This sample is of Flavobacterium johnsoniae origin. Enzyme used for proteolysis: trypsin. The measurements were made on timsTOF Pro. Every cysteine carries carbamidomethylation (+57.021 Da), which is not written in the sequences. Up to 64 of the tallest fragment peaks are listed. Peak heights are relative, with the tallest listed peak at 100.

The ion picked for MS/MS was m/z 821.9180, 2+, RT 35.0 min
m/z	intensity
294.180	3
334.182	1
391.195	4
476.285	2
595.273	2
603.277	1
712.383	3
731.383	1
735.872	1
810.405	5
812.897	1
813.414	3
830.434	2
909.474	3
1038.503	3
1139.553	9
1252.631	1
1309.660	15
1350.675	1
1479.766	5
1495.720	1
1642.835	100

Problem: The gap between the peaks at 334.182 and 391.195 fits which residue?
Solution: That is a gap of 57.013, so it matches glycine (G) (residue mass 57.021).

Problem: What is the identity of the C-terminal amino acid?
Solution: K (lysine).

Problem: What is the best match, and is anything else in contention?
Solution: {"YGIGLTEVSKDADFK": "99%"}

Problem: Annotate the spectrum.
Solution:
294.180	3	y2
334.182	1	b3
391.195	4	b4
476.285	2	?
595.273	2	y5
603.277	1	?
712.383	3	?
731.383	1	y14-H2O²⁺
735.872	1	?
810.405	5	y7
812.897	1	?
813.414	3	parent-NH3²⁺
830.434	2	?
909.474	3	y8
1038.503	3	y9
1139.553	9	y10
1252.631	1	y11
1309.660	15	y12
1350.675	1	?
1479.766	5	y14
1495.720	1	?
1642.835	100	parent

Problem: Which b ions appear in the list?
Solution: b3 and b4.

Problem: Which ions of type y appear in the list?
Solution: y2, y5, y7, y8, y9, y10, y11, y12 and y14.

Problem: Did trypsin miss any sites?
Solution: 1, located after K10.